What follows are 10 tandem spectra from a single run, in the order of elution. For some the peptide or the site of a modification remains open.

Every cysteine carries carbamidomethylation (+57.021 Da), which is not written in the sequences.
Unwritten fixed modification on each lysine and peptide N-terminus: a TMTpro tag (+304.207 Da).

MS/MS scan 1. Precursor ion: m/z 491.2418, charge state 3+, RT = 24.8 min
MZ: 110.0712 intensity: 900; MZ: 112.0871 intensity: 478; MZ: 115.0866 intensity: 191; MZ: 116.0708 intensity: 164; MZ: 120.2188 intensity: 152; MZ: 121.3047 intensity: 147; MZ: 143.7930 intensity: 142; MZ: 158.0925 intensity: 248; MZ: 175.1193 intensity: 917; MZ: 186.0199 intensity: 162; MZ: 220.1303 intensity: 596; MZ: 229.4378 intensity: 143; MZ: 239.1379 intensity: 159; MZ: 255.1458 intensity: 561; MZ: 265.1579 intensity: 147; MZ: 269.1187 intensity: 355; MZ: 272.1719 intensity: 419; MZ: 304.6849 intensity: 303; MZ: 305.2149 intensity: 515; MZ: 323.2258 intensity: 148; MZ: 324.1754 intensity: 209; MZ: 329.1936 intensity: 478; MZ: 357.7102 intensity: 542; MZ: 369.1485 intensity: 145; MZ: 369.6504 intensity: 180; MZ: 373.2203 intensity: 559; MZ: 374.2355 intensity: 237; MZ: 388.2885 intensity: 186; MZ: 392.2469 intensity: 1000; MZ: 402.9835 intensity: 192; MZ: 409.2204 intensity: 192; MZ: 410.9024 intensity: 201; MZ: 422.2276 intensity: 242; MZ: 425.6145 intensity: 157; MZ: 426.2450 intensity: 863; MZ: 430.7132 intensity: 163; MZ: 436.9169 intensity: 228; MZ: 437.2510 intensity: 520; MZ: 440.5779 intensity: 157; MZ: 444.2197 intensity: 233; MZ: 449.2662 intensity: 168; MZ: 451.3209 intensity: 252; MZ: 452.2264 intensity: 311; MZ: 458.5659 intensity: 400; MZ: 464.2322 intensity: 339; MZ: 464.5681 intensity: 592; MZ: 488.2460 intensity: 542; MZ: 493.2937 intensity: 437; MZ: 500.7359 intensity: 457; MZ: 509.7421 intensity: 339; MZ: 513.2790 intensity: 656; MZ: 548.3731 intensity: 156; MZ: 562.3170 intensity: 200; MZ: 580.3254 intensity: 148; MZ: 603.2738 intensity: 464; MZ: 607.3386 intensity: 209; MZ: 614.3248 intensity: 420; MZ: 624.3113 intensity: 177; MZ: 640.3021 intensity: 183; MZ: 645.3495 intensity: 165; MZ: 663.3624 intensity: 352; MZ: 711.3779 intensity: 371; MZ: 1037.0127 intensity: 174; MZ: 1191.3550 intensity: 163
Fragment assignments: b1+ (392.2469), y1+ (175.1193), y4+ (426.2450), y5+ (513.2790), y2-NH3+ (255.1458), cleaved tag (305.2149), immonium R-NH3 (112.0871), y3+ (329.1936), b2+ (493.2937), y6+ (614.3248), y2+ (272.1719), y7+ (711.3779), b4-H3PO4+ (663.3624), y1-NH3+ (158.0925), b3-H2O+ (562.3170), y4-NH3+ (409.2204), b3+ (580.3254)
Possible identities:
  STST[Phospho]PTSPGPR, very likely, 95%
  STS[Phospho]TPTSPGPR, long shot, 5%
Chemical formula: C52[13C]7H100N15[15N]2O24P
Protein: Ataxin-2-like protein (ATXN2L, Q8WWM7)
Taxon: Homo sapiens

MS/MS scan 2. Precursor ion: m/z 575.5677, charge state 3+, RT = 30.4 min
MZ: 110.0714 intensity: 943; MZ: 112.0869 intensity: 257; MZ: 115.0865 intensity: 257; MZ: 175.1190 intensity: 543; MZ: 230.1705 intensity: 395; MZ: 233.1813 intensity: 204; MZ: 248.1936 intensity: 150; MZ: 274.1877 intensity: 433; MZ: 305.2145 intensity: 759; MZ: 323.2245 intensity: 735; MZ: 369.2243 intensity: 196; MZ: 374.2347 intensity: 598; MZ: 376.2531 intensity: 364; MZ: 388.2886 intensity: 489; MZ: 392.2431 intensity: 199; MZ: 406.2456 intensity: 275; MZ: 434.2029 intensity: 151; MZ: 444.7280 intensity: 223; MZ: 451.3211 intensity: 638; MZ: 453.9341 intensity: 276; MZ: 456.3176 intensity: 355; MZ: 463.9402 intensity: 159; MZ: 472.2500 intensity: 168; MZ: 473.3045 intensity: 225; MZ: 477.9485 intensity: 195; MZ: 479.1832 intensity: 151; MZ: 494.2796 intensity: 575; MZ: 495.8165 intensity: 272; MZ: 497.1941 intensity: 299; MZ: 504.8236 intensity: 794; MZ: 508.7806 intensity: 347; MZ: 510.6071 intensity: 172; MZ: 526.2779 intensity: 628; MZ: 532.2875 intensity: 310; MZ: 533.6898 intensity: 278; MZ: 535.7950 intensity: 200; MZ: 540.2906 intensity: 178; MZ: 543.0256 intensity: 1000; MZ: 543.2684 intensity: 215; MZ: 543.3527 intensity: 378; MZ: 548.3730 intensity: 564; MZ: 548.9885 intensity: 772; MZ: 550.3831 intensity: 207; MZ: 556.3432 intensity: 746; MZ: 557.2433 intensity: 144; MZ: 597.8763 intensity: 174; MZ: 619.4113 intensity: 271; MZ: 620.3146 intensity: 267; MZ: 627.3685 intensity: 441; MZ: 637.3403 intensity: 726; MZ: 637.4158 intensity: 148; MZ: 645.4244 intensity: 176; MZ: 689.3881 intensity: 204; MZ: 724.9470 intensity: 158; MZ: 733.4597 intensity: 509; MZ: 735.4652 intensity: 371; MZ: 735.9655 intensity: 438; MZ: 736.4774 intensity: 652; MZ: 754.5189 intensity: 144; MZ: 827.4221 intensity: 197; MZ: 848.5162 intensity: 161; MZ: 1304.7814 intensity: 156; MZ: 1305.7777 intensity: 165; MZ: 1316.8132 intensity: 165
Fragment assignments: none
Possible identities: no peptide assigned

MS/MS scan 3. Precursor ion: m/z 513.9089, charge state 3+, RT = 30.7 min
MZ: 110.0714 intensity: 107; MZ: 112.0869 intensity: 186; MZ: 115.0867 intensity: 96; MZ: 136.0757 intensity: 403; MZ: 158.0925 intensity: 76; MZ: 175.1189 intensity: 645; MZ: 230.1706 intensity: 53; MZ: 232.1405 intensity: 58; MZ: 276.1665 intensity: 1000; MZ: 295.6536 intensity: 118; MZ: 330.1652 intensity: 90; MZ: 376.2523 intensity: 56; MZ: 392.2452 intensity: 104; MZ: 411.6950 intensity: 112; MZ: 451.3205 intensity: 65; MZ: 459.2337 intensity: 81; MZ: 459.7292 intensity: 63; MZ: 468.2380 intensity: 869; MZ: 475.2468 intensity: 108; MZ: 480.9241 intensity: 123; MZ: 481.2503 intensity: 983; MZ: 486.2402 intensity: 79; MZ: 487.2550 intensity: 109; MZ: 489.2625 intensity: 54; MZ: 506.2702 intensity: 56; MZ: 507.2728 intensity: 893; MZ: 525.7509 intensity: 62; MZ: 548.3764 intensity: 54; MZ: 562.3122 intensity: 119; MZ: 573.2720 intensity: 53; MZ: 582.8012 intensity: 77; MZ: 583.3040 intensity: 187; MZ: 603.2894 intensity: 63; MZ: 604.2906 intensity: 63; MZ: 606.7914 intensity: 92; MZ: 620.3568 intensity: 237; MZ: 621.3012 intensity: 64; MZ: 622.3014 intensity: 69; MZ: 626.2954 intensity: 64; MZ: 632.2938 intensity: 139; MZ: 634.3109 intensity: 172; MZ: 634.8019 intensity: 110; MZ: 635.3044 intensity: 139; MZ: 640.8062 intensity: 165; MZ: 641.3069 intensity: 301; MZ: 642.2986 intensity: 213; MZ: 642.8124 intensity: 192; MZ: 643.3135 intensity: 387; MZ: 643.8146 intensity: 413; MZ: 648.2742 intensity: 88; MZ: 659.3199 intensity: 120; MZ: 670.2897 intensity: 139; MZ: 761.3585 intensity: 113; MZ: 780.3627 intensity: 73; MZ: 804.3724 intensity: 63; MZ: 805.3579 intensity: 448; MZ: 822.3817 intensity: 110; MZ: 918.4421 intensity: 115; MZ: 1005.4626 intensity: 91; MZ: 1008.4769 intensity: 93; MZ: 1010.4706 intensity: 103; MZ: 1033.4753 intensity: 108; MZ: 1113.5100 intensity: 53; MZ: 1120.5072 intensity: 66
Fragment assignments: p-H3PO4+++ (481.2503), b2+ (507.2728), y8-H3PO4++ (468.2380), y1+ (175.1189), immonium Y (136.0757), b3+ (620.3568), immonium R-NH3 (112.0869), b9-H3PO4++ (634.3109), y6-H3PO4+ (659.3199), y5++ (295.6536), y7-H3PO4++ (411.6950), y7-H3PO4+ (822.3817), b1+ (392.2452), y6-H3PO4++ (330.1652), y4-NH3+ (486.2402), y1-NH3+ (158.0925), y9-H3PO4++ (525.7509), b2-H2O+ (489.2625), y5-NH3+ (573.2720)
Possible identities:
  SDLYS[Phospho]SGRDR, very likely, 95%
Chemical formula: C54[13C]7H100N17[15N]2O25P
Protein: RNA-binding motif protein, X chromosome (RBMX, P38159)
Taxon: Homo sapiens

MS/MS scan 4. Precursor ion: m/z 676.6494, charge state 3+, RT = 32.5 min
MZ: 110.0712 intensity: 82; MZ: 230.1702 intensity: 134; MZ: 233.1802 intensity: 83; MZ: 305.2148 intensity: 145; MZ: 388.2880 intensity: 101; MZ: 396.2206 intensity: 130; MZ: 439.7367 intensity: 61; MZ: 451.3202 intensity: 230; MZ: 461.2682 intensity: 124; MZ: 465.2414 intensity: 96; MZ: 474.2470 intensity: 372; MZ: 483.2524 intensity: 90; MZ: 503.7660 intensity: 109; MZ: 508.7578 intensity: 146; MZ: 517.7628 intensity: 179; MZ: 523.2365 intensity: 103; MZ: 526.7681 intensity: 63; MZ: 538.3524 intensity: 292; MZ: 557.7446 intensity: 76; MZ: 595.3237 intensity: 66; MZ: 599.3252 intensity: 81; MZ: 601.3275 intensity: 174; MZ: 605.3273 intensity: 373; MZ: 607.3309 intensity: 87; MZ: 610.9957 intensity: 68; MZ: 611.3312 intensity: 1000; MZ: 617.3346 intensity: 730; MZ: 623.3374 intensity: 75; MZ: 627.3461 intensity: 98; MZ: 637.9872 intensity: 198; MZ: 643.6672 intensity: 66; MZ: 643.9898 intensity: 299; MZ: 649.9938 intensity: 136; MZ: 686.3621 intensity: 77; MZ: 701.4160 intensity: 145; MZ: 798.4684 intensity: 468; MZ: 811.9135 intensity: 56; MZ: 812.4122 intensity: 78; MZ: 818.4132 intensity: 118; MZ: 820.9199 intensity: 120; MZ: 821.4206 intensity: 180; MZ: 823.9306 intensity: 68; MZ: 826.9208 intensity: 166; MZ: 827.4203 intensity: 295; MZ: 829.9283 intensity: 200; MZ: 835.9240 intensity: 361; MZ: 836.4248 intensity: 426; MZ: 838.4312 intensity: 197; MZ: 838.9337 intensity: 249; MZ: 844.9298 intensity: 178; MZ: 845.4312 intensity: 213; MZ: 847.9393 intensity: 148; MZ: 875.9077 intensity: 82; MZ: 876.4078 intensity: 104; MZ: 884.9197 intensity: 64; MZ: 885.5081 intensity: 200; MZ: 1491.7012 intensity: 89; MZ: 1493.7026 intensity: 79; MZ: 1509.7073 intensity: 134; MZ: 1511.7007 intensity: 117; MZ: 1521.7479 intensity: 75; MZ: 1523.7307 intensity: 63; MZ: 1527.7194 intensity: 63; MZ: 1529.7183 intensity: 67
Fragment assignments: y4+ (798.4684), p-H3PO4+++ (643.9898), y2+ (538.3524), y1+ (451.3202), y5+ (885.5081), cleaved tag (305.2148), y3+ (701.4160), b5-H3PO4++ (396.2206), b2-H3PO4+ (461.2682), b7-H3PO4++ (523.2365), y8-H3PO4++ (599.3252), y10-H3PO4++ (686.3621), b6-H3PO4++ (439.7367)
Possible identities:
  SS[Phospho]SSRSS[Phospho]SPYSK, long shot, 30%
  SS[Phospho]SSRSSS[Phospho]PYSK, long shot, 30%
  S[Phospho]SSSRSS[Phospho]SPYSK, long shot, 15%
  S[Phospho]SSSRSSS[Phospho]PYSK, long shot, 10%
Protein: Bcl-2-associated transcription factor 1 (BCLAF1, Q9NYF8)
Taxon: Homo sapiens

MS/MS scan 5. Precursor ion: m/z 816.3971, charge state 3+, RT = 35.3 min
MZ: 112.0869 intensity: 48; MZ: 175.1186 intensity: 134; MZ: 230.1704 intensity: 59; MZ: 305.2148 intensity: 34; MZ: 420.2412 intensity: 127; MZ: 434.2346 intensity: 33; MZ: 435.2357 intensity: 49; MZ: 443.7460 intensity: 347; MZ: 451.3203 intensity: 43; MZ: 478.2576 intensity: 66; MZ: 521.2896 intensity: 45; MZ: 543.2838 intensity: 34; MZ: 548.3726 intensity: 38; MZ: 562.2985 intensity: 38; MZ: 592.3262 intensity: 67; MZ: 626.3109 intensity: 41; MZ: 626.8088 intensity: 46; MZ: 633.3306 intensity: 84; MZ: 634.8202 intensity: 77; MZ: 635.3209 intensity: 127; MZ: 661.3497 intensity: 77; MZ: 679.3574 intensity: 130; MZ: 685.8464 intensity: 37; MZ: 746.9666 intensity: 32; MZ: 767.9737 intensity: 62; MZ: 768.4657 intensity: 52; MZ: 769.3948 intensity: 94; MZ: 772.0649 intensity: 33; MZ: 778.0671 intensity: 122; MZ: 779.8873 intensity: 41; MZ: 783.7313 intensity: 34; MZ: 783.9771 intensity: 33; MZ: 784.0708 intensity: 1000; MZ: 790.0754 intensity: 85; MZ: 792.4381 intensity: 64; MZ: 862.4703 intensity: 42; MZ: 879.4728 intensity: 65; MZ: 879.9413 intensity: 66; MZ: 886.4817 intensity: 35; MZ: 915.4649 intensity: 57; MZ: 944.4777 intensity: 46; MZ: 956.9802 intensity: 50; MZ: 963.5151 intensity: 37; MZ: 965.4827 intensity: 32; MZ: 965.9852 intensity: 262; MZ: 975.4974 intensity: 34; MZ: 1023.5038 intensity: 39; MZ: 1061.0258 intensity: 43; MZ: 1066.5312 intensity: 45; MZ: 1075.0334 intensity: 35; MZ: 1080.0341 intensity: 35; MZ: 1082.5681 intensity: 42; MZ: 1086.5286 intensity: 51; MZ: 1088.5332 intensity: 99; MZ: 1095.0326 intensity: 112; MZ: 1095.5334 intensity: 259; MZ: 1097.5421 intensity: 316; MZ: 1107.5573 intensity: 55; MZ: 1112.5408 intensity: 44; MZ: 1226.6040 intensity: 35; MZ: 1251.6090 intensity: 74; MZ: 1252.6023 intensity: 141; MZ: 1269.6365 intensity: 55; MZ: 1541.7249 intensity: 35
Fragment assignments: y8++ (443.7460), y1+ (175.1186), b4+ (679.3574), b1+ (420.2412), y6+ (633.3306), b4-H2O+ (661.3497), y12-H3PO4++ (634.8202), b3+ (592.3262), y9-H3PO4++ (478.2576), b6+ (879.4728), b5+ (792.4381), y8-NH3++ (435.2357), immonium R-NH3 (112.0869), b2+ (521.2896), y5+ (562.2985), y8+ (886.4817), cleaved tag (305.2148), p-H3PO4+++ (783.7313), y4+ (434.2346), y19-H3PO4++ (965.4827)
Possible identities:
  DTASLSTTPSES[Phospho]PRAQATSR, near certain, 98%
Chemical formula: C90[13C]7H165N28[15N]2O41P
Protein: Gephyrin (GPHN, Q9NQX3)
Taxon: Homo sapiens

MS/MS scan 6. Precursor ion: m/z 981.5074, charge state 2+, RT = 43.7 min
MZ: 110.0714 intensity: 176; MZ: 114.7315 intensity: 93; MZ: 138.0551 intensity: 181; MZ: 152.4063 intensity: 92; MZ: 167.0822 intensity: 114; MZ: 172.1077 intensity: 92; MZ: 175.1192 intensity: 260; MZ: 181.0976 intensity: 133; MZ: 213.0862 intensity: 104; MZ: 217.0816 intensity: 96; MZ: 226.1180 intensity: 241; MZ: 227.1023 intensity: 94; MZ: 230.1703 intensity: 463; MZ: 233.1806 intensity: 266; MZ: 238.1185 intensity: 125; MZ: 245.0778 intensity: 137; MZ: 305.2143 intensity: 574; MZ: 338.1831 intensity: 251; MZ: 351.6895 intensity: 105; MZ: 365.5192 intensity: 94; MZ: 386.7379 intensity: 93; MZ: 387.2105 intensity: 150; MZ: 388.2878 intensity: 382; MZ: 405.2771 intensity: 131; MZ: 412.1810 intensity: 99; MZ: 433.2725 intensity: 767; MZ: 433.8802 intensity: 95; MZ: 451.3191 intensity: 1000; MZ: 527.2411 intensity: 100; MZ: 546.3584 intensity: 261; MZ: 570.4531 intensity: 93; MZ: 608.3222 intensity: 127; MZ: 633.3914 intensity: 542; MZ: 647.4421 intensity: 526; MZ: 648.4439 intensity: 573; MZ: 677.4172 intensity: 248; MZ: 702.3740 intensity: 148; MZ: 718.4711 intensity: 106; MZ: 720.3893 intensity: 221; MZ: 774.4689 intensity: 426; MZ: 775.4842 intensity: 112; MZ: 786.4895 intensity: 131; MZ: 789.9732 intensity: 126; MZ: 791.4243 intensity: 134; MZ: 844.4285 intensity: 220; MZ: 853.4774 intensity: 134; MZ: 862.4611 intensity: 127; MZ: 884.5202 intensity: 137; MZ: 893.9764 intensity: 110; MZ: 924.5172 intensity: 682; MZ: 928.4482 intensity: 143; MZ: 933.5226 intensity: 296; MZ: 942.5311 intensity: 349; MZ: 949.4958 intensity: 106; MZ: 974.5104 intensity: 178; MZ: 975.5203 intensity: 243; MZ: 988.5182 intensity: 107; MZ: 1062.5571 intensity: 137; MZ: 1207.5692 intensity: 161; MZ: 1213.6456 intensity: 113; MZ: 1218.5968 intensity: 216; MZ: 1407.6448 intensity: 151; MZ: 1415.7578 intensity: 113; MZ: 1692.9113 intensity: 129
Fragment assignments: y1+ (451.3191), b1+ (433.2725), cleaved tag (305.2143), b3+ (633.3914), y3+ (647.4421), b2+ (546.3584), b6+ (974.5104), a1+ (405.2771), y6+ (988.5182)
Possible identities:
  QLSPEDSSS[Phospho]PVK, likely, 75%
  QLSPEDS[Phospho]SSPVK, long shot, 15%
  QLSPEDSS[Phospho]SPVK, long shot, 10%
Protein: Structure-specific endonuclease subunit EME1 (EME1, Q96AY2)
Taxon: Homo sapiens

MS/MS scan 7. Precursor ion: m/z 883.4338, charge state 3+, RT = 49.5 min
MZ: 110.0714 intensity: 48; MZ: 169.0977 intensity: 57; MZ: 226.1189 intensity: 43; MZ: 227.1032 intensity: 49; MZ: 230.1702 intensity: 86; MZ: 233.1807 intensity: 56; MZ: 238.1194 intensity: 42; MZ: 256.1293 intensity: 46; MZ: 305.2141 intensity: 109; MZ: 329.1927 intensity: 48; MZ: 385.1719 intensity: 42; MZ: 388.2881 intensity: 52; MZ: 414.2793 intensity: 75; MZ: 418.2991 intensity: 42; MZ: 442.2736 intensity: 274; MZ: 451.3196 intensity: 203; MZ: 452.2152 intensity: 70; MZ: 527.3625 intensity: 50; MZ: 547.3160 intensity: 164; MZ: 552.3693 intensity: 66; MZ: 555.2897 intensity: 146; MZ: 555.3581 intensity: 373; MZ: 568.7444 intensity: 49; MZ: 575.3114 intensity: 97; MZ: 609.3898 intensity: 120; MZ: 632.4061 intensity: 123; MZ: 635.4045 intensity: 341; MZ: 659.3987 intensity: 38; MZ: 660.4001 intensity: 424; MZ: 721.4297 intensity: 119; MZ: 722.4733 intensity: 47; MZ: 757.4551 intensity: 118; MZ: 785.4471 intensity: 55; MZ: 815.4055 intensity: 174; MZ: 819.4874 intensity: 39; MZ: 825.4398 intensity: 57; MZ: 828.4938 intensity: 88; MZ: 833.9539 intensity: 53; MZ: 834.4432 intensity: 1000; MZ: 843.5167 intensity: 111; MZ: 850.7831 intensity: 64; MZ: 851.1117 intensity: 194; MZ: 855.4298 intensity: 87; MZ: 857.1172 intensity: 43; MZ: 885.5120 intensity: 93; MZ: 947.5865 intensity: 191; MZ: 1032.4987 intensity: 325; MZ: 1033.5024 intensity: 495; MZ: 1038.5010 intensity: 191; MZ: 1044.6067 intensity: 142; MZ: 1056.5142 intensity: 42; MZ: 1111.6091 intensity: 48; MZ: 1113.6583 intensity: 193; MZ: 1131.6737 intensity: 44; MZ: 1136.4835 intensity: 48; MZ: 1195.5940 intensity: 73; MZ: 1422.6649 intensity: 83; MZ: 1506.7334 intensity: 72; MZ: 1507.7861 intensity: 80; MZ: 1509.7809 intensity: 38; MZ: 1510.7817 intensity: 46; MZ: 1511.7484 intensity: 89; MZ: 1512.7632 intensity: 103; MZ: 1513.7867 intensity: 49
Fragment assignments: none
Possible identities: unidentified

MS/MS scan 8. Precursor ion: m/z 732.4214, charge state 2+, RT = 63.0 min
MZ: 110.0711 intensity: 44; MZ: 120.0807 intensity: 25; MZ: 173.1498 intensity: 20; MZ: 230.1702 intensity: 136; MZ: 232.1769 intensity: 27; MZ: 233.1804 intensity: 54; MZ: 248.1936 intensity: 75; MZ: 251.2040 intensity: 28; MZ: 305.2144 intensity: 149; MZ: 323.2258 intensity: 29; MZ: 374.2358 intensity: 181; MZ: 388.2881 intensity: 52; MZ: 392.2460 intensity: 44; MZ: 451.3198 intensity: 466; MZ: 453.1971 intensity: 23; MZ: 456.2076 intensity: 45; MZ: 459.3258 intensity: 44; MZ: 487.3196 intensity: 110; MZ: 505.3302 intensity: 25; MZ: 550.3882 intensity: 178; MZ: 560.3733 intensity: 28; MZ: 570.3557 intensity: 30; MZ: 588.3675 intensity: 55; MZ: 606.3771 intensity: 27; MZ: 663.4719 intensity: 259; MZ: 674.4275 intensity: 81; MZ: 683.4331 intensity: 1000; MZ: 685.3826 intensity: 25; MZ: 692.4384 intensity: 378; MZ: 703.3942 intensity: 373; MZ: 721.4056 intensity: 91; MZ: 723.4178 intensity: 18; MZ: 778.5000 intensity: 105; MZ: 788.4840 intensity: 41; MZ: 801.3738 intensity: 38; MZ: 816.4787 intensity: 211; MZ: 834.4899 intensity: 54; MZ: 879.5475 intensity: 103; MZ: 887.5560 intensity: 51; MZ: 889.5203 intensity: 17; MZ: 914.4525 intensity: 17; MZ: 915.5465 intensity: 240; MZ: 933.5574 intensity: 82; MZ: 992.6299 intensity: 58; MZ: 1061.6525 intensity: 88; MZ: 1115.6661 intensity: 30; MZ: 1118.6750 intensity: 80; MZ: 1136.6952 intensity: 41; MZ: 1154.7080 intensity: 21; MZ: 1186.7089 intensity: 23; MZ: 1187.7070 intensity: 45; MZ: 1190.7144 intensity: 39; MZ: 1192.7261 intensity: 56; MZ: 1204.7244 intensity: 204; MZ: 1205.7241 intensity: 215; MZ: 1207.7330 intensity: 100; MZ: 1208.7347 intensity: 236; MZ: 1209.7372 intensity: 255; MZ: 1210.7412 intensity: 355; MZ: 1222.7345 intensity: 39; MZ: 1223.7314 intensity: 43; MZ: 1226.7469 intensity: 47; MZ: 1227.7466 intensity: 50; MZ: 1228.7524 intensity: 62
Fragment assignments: p-H3PO4++ (683.4331), y1+ (451.3198), b4-H3PO4+ (703.3942), y3+ (663.4719), b6-H3PO4+ (915.5465), b5-H3PO4+ (816.4787), y2+ (550.3882), cleaved tag (305.2144), b2-H3PO4+ (487.3196), y5+ (879.5475), y6+ (992.6299), b4+ (801.3738), p-H2O++ (723.4178), b5+ (914.4525)
Possible identities:
  S[Phospho]LESIVK, toss-up, 45%
  SLES[Phospho]IVK, toss-up, 40%
Protein: Telomere-associated protein RIF1 (RIF1, Q5UIP0)
Taxon: Homo sapiens

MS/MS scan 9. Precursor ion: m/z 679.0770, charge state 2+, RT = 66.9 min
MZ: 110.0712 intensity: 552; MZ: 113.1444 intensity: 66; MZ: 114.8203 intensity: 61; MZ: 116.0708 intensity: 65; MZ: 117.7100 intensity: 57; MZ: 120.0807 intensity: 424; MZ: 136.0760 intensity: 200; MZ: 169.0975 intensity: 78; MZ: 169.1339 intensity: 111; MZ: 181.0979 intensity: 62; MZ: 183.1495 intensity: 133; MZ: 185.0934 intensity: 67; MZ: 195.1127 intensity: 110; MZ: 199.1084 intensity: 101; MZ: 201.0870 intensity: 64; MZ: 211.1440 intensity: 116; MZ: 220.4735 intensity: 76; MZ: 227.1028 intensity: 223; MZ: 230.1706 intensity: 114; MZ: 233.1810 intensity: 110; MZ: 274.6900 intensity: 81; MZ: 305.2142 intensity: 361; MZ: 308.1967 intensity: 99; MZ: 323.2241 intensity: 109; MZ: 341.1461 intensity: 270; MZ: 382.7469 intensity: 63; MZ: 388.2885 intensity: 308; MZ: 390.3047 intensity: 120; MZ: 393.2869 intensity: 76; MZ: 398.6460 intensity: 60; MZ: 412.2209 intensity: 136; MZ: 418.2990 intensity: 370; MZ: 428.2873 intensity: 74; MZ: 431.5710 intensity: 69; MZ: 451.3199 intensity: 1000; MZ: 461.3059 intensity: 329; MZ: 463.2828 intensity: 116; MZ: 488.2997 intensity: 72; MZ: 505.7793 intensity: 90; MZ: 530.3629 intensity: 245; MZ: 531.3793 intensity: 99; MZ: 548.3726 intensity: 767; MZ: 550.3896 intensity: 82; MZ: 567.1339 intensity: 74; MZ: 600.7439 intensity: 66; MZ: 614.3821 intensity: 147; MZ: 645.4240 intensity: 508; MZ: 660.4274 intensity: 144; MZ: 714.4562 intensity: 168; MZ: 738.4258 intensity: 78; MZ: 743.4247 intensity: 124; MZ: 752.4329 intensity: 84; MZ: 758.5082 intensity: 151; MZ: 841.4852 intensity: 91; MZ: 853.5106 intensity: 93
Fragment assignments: none
Possible identities: none found

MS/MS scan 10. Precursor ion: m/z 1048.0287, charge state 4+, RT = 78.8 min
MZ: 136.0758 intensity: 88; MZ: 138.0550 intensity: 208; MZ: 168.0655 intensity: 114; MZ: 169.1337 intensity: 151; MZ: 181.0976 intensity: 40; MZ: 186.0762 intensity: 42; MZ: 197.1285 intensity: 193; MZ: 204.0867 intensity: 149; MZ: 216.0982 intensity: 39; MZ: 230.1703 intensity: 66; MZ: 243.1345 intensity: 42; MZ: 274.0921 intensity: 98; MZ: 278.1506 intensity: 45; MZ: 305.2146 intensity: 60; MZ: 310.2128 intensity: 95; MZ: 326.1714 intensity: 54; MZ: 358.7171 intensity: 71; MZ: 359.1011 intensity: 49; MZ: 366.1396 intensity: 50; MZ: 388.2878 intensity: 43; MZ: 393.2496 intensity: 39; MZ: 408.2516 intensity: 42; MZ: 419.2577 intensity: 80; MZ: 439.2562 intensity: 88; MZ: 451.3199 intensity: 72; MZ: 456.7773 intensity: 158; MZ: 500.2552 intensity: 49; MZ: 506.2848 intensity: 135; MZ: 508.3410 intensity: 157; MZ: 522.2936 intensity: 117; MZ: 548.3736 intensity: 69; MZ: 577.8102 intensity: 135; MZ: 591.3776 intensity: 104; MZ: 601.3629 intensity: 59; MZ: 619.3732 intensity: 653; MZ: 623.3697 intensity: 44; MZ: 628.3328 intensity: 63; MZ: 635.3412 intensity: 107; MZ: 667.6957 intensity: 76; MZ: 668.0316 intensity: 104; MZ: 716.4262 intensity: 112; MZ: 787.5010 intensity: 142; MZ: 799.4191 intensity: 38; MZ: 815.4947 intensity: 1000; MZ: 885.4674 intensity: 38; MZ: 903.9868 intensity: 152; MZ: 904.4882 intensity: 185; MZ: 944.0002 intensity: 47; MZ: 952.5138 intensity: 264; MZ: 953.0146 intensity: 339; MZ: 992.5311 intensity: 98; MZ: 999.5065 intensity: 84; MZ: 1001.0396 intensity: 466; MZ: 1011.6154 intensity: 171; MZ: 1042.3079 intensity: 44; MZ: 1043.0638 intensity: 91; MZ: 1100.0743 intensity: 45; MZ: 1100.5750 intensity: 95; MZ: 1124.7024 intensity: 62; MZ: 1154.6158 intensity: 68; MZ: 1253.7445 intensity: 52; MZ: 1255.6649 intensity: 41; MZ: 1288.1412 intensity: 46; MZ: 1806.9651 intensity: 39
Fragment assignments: b5+ (815.4947), b3+ (619.3732), y15++ (1001.0396), y14++ M+1 (953.0146), y14++ (952.5138), internal PV (197.1285), y13++ M+1 (904.4882), b7+ (1011.6154), y2+ (508.3410), y13++ (903.9868), internal PV-CO (169.1337), a5+ (787.5010), b2+ (506.2848), y7++ (577.8102), b4+ (716.4262), y14+++ (635.3412), y15+++ M+1 (668.0316), a3+ (591.3776), y15-NH3++ (992.5311), internal LPV (310.2128), y17-H3PO4++ M+1 (1100.5750), internal PVLE (439.2562), immonium Y (136.0758), b1+ (419.2577), y15+++ (667.6957), y1+ (451.3199), y7+ (1154.6158), y8++ (628.3328), b8+ (1124.7024), cleaved tag (305.2146), b3-H2O+ (601.3629), b9+ (1253.7445), y14-NH3++ (944.0002), y17-H3PO4++ (1100.0743), y3+ (623.3697), internal LE (243.1345), y8+ (1255.6649), internal PVPV (393.2496), y13+ (1806.9651), internal NT (216.0982)
Possible identities:
  NSLPVPVLETYNTCDT[Phospho]PPPLNNLTPYRDDGK, likely, 75%
  NSLPVPVLETY[Phospho]NTCDTPPPLNNLTPYRDDGK, long shot, 10%
  NSLPVPVLET[Phospho]YNTCDTPPPLNNLTPYRDDGK, long shot, 5%
Protein: Actin-binding protein WASF2 (WASF2, Q9Y6W5)
Taxon: Homo sapiens

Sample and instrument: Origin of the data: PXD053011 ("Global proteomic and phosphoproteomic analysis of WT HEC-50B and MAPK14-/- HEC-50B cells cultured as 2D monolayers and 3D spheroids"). The specimen is from Homo sapiens. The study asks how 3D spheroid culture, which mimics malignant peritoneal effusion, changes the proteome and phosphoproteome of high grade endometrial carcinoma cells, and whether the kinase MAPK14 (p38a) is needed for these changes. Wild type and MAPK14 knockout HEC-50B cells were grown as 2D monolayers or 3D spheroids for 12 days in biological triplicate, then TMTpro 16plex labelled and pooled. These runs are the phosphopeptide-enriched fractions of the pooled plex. The sample: strain: HEC-50B; material: cells; time: 12 days culture; extract: phosphopeptides (Fe-NTA enrichment); mixed conditions: wild type and MAPK14 knockout, 2D monolayer and 3D spheroid; fraction: 1. Cleaved with trypsin. Mass spectrometer: Orbitrap Exploris 480. Fragmentation method: HCD.